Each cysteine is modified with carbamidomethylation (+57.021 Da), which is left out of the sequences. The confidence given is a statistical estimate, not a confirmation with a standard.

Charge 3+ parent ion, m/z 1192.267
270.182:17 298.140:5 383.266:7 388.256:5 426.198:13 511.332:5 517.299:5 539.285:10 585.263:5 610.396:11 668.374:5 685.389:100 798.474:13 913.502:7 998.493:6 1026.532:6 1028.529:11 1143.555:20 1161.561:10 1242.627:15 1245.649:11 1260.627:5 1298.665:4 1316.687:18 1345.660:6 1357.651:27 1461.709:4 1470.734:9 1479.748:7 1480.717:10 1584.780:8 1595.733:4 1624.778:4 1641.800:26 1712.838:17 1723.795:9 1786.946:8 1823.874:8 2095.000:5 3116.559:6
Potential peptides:
#1 GVLLQVFTDSNAAYAALQAGNLDVDDDIPAEQIK | 99%
Matched intensity: 80%; Protein match: Oligopeptide-binding protein OppA (oppA2, A0ABY3YZP0); Species: Streptomyces rimosus; Precursor neutral mass: 3573.779 Da; Stretches of unproven order: G1-L3, Q5-V6, F7-A12, A15-Q18, P29-A30, Q32-K34
Identified fragments:
* 270.182 = b3
* 298.140 = int PAE
* 383.266 = b4
* 388.256 = y3
* 426.198 = int PAEQ
* 517.299 = y4
* 539.285 = int PAEQI
* 610.396 = b6
* 685.389 = y6
* 798.474 = y7
* 913.502 = y8
* 1028.529 = y9
* 1143.555 = y10
* 1242.627 = y11
* 1245.649 = b12
* 1298.665 = b13-18
* 1316.687 = b13
* 1357.651 = y12
* 1470.734 = y13
* 1479.748 = b14
* 1584.780 = y14
* 1624.778 = y15-17
* 1641.800 = y15
* 1712.838 = y16
* 1823.874 = y17-17

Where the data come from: Species of origin: Streptomyces rimosus subsp. rimosus. Proteins were proteolysed with trypsin. The peptides were measured on Q Exactive HF. Fragments with a clear isotope pattern were recalculated as singly charged ions.